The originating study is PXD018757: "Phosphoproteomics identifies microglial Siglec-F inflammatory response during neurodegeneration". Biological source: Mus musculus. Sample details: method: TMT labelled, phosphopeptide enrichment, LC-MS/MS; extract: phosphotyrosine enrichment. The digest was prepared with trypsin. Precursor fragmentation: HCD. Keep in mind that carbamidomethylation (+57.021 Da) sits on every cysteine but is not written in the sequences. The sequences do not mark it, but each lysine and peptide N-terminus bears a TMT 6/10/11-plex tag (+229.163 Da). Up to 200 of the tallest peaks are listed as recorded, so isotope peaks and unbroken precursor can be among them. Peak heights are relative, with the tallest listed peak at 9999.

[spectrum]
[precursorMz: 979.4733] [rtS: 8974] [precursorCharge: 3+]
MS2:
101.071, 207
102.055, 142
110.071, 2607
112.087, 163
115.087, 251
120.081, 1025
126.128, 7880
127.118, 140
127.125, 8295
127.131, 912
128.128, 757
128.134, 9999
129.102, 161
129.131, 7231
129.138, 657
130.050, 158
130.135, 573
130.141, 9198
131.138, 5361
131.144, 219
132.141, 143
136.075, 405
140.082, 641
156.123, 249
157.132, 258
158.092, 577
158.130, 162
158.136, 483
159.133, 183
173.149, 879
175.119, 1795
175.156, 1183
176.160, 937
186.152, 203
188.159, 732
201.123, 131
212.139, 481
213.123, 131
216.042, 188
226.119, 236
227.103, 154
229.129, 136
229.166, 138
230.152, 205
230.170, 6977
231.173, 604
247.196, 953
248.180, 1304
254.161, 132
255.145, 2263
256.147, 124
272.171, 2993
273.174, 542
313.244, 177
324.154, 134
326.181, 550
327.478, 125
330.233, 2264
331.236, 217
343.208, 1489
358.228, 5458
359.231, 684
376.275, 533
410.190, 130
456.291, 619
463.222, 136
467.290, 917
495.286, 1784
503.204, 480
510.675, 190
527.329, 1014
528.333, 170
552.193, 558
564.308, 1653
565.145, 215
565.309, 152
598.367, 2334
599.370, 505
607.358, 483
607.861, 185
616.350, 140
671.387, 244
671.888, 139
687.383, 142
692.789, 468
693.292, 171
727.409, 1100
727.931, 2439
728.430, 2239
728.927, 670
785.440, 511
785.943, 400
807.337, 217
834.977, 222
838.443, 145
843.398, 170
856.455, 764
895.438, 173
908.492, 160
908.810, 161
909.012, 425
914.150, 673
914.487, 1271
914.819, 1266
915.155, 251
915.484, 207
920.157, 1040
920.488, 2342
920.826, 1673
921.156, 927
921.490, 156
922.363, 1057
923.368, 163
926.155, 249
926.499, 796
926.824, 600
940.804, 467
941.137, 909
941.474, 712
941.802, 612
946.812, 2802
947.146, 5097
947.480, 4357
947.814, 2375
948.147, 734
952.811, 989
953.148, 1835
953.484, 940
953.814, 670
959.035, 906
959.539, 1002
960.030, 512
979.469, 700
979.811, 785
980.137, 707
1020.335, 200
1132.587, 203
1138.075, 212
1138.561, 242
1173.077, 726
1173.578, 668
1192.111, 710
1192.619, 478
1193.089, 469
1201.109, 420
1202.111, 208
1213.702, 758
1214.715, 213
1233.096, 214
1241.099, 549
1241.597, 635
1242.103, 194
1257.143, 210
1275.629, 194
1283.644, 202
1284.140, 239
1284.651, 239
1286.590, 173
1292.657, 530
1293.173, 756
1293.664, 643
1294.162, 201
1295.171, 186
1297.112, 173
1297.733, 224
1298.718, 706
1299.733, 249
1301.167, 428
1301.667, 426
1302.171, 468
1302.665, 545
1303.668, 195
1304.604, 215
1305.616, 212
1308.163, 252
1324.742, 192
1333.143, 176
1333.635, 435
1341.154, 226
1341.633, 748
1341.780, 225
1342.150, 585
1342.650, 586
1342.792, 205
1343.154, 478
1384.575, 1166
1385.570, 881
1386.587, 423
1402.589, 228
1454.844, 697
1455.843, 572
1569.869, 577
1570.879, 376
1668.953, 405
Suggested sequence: QHS(+79.97)Y(+79.97)DTFVDLQKEEAALAPR (99%)
Mods: phosphorylation on S3 and phosphorylation on Y4 | Formula: C118[13C]8H198N30[15N]2O44P2 | Share of listed intensity explained: 73% | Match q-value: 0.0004 | From protein: Glutamate receptor ionotropic, NMDA 2B (Grin2b, Q01097) | Location: 1301-1320 | Organism: Mus musculus | Observed mass: 2935.398 Da
Fragment annotation:
m/z 101.071: imm. Q
m/z 102.055: imm. E
m/z 110.071: imm. H
m/z 112.087: imm. R-NH3
m/z 120.081: imm. F
m/z 126.128: tag reporter
m/z 127.125: tag reporter
m/z 127.131: tag reporter
m/z 128.128: tag reporter
m/z 128.134: tag reporter
m/z 129.131: tag reporter
m/z 129.138: tag reporter
m/z 130.135: tag reporter
m/z 130.141: tag reporter
m/z 131.138: tag reporter
m/z 131.144: tag reporter
m/z 132.141: tag reporter iso1
m/z 136.075: imm. Y
m/z 158.092: y1-NH3
m/z 175.119: y1
m/z 216.042: imm. Y(ph)
m/z 230.170: tag ion
m/z 231.173: tag ion iso1
m/z 254.161: y2-H2O
m/z 255.145: y2-NH3
m/z 256.147: y2-NH3 iso1
m/z 272.171: y2
m/z 273.174: y2 iso1
m/z 326.181: y3-NH3
m/z 330.233: a1
m/z 331.236: a1 iso1
m/z 343.208: y3
m/z 358.228: b1
m/z 359.231: b1 iso1
m/z 456.291: y4
m/z 463.222: int DTFV
m/z 467.290: a2
m/z 495.286: b2
m/z 510.675: b5^2
m/z 527.329: y5
m/z 528.333: y5 iso1
m/z 552.193: b6-H2O^2
m/z 564.308: b3-H3PO4
m/z 565.309: b3-H3PO4 iso1
m/z 598.367: y6
m/z 599.370: y6 iso1
m/z 607.358: y9^2
m/z 607.861: y9^2 iso1
m/z 616.350: int KEE
m/z 671.387: y10^2
m/z 671.888: y10^2 iso1
m/z 687.383: int KEEA
m/z 692.789: b9-H3PO4^2
m/z 693.292: b9-H3PO4^2 iso1
m/z 727.409: y7
m/z 727.931: y11^2
m/z 728.430: y11^2 iso1
m/z 728.927: y11^2 iso2
m/z 785.440: y12^2
m/z 785.943: y12^2 iso1
m/z 807.337: b4-H3PO4
m/z 834.977: y13^2
m/z 838.443: y8-H2O
m/z 856.455: y8
m/z 922.363: b5-H3PO4
m/z 923.368: b5-H3PO4 iso1
m/z 946.812: parent-H3PO4^3
m/z 947.146: parent-H3PO4^3 iso1
m/z 947.480: parent-H3PO4^3 iso2
m/z 947.814: parent-H3PO4^3 iso3
m/z 959.035: y15^2
m/z 959.539: y15^2 iso1
m/z 979.469: parent^3
m/z 979.811: parent^3 iso1
m/z 980.137: parent^3 iso2
m/z 1020.335: b5
m/z 1138.075: y17^2
m/z 1213.702: y9
m/z 1214.715: y9 iso1
m/z 1241.099: y19-H3PO4^2
m/z 1241.597: y19-H3PO4^2 iso1
m/z 1242.103: y19-H3PO4^2 iso2
m/z 1324.742: y10-NH3
m/z 1341.780: y10
m/z 1342.792: y10 iso1
m/z 1384.575: b9-H3PO4
m/z 1385.570: b9-H3PO4 iso1
m/z 1454.844: y11
m/z 1455.843: y11 iso1
m/z 1569.869: y12
m/z 1570.879: y12 iso1
m/z 1668.953: y13